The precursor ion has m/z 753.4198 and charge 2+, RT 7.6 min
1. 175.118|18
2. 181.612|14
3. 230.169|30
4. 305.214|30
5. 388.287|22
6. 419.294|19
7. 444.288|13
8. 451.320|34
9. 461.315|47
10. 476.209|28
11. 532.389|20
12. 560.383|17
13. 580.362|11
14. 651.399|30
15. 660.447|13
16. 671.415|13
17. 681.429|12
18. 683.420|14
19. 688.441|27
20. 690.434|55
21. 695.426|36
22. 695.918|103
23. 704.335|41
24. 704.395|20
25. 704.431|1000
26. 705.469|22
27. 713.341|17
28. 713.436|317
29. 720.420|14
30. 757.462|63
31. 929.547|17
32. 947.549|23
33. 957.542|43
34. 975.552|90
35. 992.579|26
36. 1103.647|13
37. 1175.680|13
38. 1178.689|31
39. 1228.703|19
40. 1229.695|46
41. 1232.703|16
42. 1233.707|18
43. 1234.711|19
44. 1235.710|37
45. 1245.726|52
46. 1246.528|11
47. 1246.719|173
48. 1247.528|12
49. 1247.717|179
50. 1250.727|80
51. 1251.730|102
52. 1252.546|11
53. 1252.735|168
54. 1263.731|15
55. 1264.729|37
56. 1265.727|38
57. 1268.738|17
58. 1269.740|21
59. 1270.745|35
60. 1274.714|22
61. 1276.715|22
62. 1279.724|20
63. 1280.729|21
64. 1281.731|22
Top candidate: [+304.2071]-RVQS[+79.9663]AEK[+304.2071]
How sure: confident, 99%
Modifications: a TMTpro tag on the N-terminus, phosphorylation on S4 and a TMTpro tag on K7; Chemical formula: C49[13C]14H111N14[15N]4O21P; Monoisotopic mass: 1504.8260 Da; Error: -0.6 ppm; Matched intensity: 39%; Order taken from the database: none
Marked peaks:
y1 +K[+304.2071] 451.320
y2 +E 580.362
y3 +A 651.399
b1 +[+304.2071]-R 461.315
b2 +V 560.383
b3 +Q 688.441
y4-H3PO4 720.420
y6-H3PO4 947.549
b3-NH3 671.415
b4-H3PO4 757.462
b6-H3PO4 957.542
a2 532.389
a3 660.447
prec-H3PO4²⁺ 704.431
cleaved tag 305.214

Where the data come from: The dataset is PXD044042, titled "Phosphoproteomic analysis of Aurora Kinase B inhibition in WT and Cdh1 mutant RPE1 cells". Sample: Homo sapiens. Urea lysis, reduction/alkylation, LysC/trypsin digestion, TMT16 labelling, pooling, Fe-NTA phosphopeptide enrichment, StageTip desalting; hrMS2 on Orbitrap Eclipse (flow-through fractionated by basic reverse phase for RTS-SPS-MS3). Conditions of this sample: strain: RPE1; material: cells; tmt mix: wild type and Cdh1 mutant, barasertib and untreated. The peptides come from proteins digested with trypsin. Measured on Orbitrap Eclipse (HCD).